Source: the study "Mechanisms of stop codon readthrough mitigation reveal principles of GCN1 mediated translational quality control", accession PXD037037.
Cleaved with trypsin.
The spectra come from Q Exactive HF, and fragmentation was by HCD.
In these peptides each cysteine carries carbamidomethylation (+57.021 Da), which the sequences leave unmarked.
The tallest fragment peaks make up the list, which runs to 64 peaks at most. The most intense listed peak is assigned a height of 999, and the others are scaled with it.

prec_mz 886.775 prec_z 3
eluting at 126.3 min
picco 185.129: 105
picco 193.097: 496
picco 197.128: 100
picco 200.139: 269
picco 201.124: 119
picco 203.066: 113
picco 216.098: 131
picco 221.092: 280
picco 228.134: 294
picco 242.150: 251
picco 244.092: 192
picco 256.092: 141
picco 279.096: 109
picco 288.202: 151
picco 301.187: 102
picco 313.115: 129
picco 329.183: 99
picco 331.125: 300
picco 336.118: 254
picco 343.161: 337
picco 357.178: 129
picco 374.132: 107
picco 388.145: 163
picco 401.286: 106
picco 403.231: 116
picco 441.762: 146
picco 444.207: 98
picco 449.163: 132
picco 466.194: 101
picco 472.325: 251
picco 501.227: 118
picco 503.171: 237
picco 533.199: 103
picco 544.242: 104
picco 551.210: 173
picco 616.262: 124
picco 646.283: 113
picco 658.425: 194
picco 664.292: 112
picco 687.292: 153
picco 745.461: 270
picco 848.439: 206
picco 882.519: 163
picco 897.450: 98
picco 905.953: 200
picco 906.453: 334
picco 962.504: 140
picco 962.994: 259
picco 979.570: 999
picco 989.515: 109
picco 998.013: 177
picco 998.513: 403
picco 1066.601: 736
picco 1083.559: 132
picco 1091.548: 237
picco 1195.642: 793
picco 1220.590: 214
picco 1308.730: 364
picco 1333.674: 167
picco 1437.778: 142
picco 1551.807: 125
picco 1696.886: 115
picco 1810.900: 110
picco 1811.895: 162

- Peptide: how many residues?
  Residue count: 26.

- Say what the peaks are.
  {"288.202": "y2+ +LR", "401.286": "y3+ +L", "472.325": "y4+ +A", "658.425": "y6+ +SV", "745.461": "y7+ +S", "882.519": "y8+ +H", "441.762": "y8++", "979.570": "y9+ +P", "1066.601": "y10+ +S", "1195.642": "y11+ +E", "1308.730": "y12+ +I", "1437.778": "y13+ +E", "1551.807": "y14+ +N", "848.439": "y16++ +GS", "1810.900": "y17+ +D", "905.953": "y17++", "962.504": "y18++ +I", "998.013": "y19++ +A", "221.092": "b2+ +GY", "336.118": "b3+ +D", "551.210": "b6+ +SAG", "664.292": "b7+ +I", "533.199": "b6-H2O+", "646.283": "b7-H2O+", "193.097": "a2+", "185.129": "int. IA", "203.066": "int. DS", "216.098": "int. SAG", "242.150": "int. AGI", "244.092": "int. NE", "279.096": "int. YD", "313.115": "int. SNE-H2O", "329.183": "int. SAGI", "331.125": "int. SNE", "357.178": "int. NEI", "374.132": "int. DGSN", "388.145": "int. GSNE", "444.207": "int. SNEI", "906.453": "y17++ iso1", "998.513": "y19++ iso1", "1811.895": "y17+ iso1"}

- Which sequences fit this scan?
  GYDSAGIAIDGSNEIESPHSSVALLR (99%)

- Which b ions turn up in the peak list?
  b2, b3, b6 and b7.

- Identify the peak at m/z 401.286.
  m/z 401.286 is identified as y3+, representing the last 3 residues (LLR), charge 1+.